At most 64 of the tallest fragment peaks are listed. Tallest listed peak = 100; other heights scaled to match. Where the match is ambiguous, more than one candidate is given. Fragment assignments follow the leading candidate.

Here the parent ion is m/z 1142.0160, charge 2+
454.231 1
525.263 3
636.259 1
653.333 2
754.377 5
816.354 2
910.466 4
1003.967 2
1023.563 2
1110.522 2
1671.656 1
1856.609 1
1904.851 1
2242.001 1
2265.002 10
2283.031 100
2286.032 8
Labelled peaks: y4 454.23, y5 525.26, y6 653.33, y7 754.38, y9 910.47, y10 1023.56, y17 1904.85, b5 636.26, parent 2283.03
Sequence: NYTQEYM(+15.99)ADQLGVTQAGYSK
Chance of being right: 90%
Formula: C98H147N25O36S | Mass error: +0.6 ppm | Intensity explained: 81% | Precursor neutral mass: 2282.017 Da | Order taken from the database: N1-T3, Q4-E5, Y6-Q10, G12-V13, G17-K20

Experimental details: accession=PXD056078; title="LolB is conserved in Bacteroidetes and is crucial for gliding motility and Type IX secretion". Sample: Flavobacterium johnsoniae. Proteolytic enzyme: trypsin. The instrument was timsTOF Pro.